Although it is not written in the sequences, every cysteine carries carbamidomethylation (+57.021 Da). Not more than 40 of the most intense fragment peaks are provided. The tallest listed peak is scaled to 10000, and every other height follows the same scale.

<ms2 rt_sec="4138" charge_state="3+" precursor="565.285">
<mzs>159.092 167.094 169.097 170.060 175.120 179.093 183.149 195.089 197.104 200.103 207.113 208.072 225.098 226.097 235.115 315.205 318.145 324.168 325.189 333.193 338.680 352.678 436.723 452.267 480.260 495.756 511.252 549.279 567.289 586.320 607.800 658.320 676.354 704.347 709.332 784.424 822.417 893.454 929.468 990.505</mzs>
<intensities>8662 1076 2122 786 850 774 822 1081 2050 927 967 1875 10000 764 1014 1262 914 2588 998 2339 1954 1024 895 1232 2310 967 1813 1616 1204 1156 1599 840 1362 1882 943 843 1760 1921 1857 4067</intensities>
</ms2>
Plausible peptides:
- SHVSK[+27.9949]HPALNDFWK (85%)
Modified residues: formylation on K5
Elemental formula: C78H112N22O21
Bonds covered: 9 of 13
Protein match: Egg-specific protein (693022, Q17219)
Species: Bombyx mori
Observed mass: 1692.833 Da
Residues the ladder does not order: S1-H2, S4-K5, N10-D11, W13-K14
Interpreted peaks: imm W = 159.09; internal PA = 169.10; a2 = 197.10; b2 = 225.10; b3 = 324.17; y2 = 333.19; b6++ = 352.68; b8++ = 436.72; y3 = 480.26; y8++ = 495.76; internal PALND = 511.25; b5-H2O = 549.28; b5 = 567.29; b11++ = 607.80; internal PALNDF = 658.32; a6 = 676.35; b6 = 704.35; y5 = 709.33; y6 = 822.42; y7 = 893.45; y8 = 990.51

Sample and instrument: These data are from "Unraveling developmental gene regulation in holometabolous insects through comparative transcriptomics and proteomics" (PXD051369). Taxon: Bombyx mori. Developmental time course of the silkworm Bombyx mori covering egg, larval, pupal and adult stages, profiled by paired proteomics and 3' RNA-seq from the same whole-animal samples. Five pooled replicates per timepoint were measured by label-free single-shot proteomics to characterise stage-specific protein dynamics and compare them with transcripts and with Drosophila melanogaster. Experimental condition: material: whole animal; time: egg, freshly laid (white); stage: egg. The digest was prepared with trypsin. Spectra from Orbitrap Exploris 480, fragmentation method HCD.